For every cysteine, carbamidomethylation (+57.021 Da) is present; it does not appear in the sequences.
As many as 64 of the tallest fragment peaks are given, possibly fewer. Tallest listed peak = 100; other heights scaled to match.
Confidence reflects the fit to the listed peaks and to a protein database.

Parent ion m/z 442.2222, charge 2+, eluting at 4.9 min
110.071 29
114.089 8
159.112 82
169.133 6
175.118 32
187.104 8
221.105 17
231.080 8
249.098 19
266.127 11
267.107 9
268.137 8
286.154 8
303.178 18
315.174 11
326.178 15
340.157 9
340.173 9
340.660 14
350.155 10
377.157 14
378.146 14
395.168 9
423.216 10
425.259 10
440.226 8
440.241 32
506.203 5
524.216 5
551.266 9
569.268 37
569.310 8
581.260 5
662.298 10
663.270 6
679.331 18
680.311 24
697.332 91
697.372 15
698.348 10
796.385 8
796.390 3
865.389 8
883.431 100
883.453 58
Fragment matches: {"175.118": "y1 +R", "303.178": "y2 +Q", "440.241": "y3 +H", "569.268": "y4 +E", "697.332": "y5 +Q", "796.390": "y6 +V", "187.104": "b2 +SV", "581.260": "b5 +QEH", "286.154": "y2-NH3", "423.216": "y3-NH3", "551.266": "y4-H2O", "679.331": "y5-H2O", "680.311": "y5-NH3", "340.173": "y5-H2O++", "340.660": "y5-NH3++", "159.112": "a2", "883.431": "precursor", "249.098": "EH-H2O internal", "267.107": "EH internal", "110.071": "immonium H"}
Best hit: SVQEHQR - secure, 98%
Mods: none | Cleavages seen: 6 of 6

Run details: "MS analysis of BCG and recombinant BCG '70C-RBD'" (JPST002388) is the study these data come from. The study checks expression of a recombinant fusion protein (MPB70 C-terminal region with the SARS-CoV-2 spike receptor-binding domain) in Mycobacterium bovis BCG. Culture filtrate and cell lysate of parental BCG and recombinant BCG 70C-RBD were separated by SDS-PAGE, and bands near 40 and 60 kDa were analysed by LC-MS/MS. Sample details: organism: Mycobacterium bovis BCG; medium: Sauton medium; extract: SDS-PAGE gel band, in-gel trypsin digest. Peptides were generated by digestion with trypsin. Run on TripleTOF 5600.